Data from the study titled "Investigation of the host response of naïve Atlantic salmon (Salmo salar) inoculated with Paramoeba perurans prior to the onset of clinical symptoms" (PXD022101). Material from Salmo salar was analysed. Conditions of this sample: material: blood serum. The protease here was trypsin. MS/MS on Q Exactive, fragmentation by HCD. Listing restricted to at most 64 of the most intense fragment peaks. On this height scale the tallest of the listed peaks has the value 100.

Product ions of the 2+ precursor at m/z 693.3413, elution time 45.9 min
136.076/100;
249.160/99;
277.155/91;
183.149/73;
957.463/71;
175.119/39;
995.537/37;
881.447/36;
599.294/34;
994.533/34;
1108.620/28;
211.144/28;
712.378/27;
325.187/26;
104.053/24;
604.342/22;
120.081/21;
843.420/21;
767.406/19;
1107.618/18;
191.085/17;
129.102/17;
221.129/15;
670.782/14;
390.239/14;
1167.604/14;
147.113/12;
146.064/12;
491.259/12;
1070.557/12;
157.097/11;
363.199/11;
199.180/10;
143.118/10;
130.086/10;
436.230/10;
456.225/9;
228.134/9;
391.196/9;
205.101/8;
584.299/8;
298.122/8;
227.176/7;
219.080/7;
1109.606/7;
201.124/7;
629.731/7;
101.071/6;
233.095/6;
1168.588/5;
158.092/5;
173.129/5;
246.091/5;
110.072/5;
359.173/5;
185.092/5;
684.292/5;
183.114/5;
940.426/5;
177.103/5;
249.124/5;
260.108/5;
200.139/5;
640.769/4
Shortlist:
1. MSPINMLYFNR (99%)
Modified residues: none | Elemental formula: C62H96N16O16S2 | Error: +3.5 ppm | Intensity explained: 37% | Cleavages seen: 7 of 10 | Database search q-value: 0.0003 | Order taken from the database: M1-S2, P3-I4, F9-N10
Interpreted peaks:
- 136.076: imm Y
- 957.463: y7
- 175.119: y1
- 599.294: y4
- 712.378: y5
- 325.187: int(PIN)
- 104.053: imm M
- 120.081: imm F
- 843.420: y6
- 191.085: a2
- 1167.604: y9
- 436.230: y3
- 456.225: int(PINM)
- 584.299: y9(2+)
- 298.122: b3-18
- 219.080: b2
- 158.092: y1-17
- 359.173: int(INM)